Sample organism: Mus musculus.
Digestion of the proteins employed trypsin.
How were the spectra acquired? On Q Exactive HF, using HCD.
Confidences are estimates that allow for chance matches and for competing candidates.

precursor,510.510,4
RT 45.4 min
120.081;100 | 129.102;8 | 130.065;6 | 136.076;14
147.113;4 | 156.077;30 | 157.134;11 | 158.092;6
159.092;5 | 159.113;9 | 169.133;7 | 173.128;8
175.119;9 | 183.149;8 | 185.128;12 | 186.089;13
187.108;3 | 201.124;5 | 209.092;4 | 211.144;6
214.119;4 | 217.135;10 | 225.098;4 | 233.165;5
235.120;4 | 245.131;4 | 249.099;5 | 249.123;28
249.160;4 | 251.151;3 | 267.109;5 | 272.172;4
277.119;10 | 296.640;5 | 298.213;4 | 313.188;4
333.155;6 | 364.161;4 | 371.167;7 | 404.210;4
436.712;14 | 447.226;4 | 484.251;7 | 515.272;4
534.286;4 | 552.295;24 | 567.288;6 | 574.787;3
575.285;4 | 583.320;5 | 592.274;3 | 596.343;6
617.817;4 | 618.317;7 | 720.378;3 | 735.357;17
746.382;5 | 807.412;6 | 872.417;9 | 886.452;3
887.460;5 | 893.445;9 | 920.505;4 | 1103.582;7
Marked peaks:
- y1, 175.119
- y2, 272.172
- y4, 515.272
- y6, 735.357
- y7, 872.417
- y7^2, 436.712
- y9^2, 574.787
- y1-NH3, 158.092
- immonium Y, 136.076
- immonium W, 159.092
- y9^2 M+1, 575.285
Best match: SPEHIDVIYLHGYGWPR
Probability: 90%
Monoisotopic mass: 2038.0061 Da | Bonds covered: 6 of 16